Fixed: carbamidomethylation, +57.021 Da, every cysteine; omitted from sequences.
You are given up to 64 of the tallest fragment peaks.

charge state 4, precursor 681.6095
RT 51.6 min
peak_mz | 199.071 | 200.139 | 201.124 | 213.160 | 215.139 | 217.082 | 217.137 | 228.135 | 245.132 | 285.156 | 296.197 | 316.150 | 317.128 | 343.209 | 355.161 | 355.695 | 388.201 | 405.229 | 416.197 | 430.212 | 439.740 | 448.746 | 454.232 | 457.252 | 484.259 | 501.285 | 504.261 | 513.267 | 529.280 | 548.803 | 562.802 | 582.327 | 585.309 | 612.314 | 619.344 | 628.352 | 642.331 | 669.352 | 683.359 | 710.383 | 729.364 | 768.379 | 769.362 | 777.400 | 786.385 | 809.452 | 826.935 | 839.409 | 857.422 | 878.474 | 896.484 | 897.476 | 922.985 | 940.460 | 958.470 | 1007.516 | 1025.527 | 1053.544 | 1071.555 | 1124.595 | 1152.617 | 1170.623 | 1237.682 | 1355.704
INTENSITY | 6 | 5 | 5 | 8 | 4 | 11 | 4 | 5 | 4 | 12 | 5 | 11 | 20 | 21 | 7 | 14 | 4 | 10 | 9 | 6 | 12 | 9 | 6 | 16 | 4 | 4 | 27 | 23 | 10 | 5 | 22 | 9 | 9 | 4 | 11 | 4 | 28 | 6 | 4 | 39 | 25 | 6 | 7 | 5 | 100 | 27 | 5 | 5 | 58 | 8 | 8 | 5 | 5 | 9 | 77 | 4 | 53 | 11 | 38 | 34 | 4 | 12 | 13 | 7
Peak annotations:
| m/z | ion |
|---|---|
| 786.385 | y8 |
| 958.470 | y10 |
| 857.422 | y9 |
| 1025.527 | b10 |
| 710.383 | b7 |
| 1071.555 | y11 |
| 1124.595 | b11 |
| 642.331 | y6 |
| 504.261 | b10-H2O++ |
| 809.452 | b8 |
| 729.364 | y7 |
| 513.267 | b10++ |
| 562.802 | b11++ |
| 343.209 | y3 |
| 317.128 | int. MGQ |
| 457.252 | y4 |
| 355.695 | b7++ |
| 1237.682 | b12 |
| 285.156 | int. GQV |
| 1170.623 | y12 |
| 439.740 | b9-H2O++ |
| 217.082 | int. SE |
| 619.344 | b12++ |
| 316.150 | int. VSE |
| 1053.544 | y11-H2O |
| 405.229 | b8++ |
| 582.327 | b6 |
| 585.309 | y5 |
| 940.460 | y10-H2O |
| 416.197 | int. MGQV |
| 448.746 | b9++ |
| 213.160 | int. VI |
| 896.484 | b9 |
| 878.474 | b9-H2O |
| 769.362 | y8-NH3 |
| 1355.704 | y14 |
| 355.161 | int. PEQ |
| 199.071 | int. SE-H2O |
| 768.379 | y8-H2O |
| 454.232 | int. PEQV |
| 430.212 | int. IMGQ |
| 669.352 | y14-H2O++ |
| 228.135 | b3 |
| 777.400 | b15++ |
| 826.935 | b16++ |
| 839.409 | y9-H2O |
| 200.139 | a3 |
| 215.139 | int. LT |
| 245.132 | int. IM |
| 217.137 | int. IM-CO |
| 1152.617 | y12-H2O |
| 1007.516 | y20++ |
Interpretation: AGVKPEQVSEVIMGQVLTAGSGQNPAR
How sure: high, 99%
Molecular formula: C115H195N35O39S | Error: +0.6 ppm | Bonds covered: 19 of 26 | Protein match: Acetyl-CoA acetyltransferase (phaA, P14611) | Position in protein: 41-67 | Protein's organism: Cupriavidus necator | Measured neutral mass: 2722.409 Da | Order taken from the database: A1-V3, K4-E6, G14-Q15, P25-R27

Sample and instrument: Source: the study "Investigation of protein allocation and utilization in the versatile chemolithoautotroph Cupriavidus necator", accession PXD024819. The sample derives from Cupriavidus necator H16. Recorded for this sample: strain: H16 (DSM 428); genome: GCA_000009285.2; material: whole cells; setting: chemostat steady state; medium: minimal medium, ammonium limitation (fructose carbon source); dilution rate: 0.20 per hour. The peptides result from digestion with trypsin. The measurements used Q Exactive HF as the mass spectrometer and HCD for fragmentation.